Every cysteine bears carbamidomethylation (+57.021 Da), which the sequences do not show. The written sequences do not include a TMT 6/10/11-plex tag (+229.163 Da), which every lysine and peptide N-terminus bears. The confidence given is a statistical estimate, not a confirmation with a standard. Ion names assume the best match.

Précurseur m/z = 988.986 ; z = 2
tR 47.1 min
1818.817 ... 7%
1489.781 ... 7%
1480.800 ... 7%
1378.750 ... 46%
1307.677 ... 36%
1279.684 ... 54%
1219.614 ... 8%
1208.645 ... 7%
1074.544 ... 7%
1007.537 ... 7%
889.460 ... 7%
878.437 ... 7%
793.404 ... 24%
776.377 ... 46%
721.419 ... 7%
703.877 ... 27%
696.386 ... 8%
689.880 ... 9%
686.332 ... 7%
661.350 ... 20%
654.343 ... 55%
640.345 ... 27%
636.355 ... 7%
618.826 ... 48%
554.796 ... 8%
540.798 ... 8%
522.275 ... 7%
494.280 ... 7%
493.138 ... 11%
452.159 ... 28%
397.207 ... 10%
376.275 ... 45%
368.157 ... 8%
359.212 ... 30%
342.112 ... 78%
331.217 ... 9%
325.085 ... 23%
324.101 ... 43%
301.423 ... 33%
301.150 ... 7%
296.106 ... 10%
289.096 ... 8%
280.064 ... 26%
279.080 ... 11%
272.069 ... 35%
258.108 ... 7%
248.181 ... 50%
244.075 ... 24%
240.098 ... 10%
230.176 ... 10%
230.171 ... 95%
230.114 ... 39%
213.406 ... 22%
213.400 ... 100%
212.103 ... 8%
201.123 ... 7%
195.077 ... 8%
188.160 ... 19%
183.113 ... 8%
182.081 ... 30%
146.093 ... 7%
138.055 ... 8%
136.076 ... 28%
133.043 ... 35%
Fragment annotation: {"182.081": "y1 +Y", "342.112": "y2 +C", "359.212": "b1 +E", "522.275": "b2 +Y", "793.404": "b4 +RD", "1007.537": "b6 +LT", "554.796": "b7²⁺ +T", "618.826": "b9²⁺ +AG", "1307.677": "b10 +A", "654.343": "b10²⁺", "703.877": "b11²⁺ +V", "324.101": "y2-H2O", "452.159": "y3-H2O", "661.350": "b3-NH3", "776.377": "b4-NH3", "889.460": "b5-NH3", "1219.614": "b9-NH3", "1489.781": "b12-H2O", "331.217": "a1", "494.280": "a2", "1279.684": "a10", "212.103": "TAG-H2O internal", "230.114": "TAG internal", "301.150": "TAGA internal", "133.043": "immonium C(cam)", "136.076": "immonium Y", "230.171": "tag ion"}
Peptide candidates:
#1 EYRDLTTAGAVTQCY (high, 99%)
PTMs: only the fixed ones; Chemical formula: C82[13C]4H134N21[15N]O29S; Calculated monoisotopic mass: 1975.9512 Da; Share of listed intensity explained: 55%; Backbone bonds with an ion: 10 of 14; Taxon: Mus musculus; Observed mass: 1975.957 Da; Peptide ends: one end was not made by the enzyme; Residues the ladder does not order: R3-D4, L5-T6, A8-G9, T12-Q13

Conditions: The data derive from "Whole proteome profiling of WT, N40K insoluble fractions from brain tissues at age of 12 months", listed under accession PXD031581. Derived from Mus musculus. Digestion: trypsin. How were the spectra acquired? On Q Exactive HF, using HCD.